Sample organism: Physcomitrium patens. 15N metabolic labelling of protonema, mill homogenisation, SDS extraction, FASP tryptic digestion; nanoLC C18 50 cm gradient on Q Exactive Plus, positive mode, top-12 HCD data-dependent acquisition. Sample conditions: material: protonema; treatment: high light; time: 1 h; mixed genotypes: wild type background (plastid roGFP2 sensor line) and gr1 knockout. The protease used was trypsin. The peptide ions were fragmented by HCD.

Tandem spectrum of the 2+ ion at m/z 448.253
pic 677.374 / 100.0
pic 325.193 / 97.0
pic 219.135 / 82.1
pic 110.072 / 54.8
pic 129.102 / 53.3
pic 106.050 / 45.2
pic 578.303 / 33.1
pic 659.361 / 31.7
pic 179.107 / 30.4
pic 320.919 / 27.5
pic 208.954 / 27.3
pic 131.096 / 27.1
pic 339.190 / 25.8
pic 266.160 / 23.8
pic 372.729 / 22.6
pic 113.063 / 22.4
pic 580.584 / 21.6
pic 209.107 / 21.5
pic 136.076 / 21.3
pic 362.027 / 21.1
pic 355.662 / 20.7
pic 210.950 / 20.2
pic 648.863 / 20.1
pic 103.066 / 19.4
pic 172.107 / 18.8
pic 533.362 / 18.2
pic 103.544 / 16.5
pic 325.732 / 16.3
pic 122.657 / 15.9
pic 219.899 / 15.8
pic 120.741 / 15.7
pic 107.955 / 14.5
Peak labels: 106.05: y1 +S; 219.14: y2 +L; 266.16: b2 +KH; 578.30: b6; 677.37: b7 +V; 339.19: b7^2; 659.36: b7-H2O; 110.07: Imm-H
Likeliest peptide: KHTGPGVLS (0.98)
Mods: none
Chemical formula: C39H66N12O12
Cleavages seen: 4 of 8
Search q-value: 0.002
Species: Physcomitrium patens
Order not fixed by the main ion series: K1-H2, T3-G6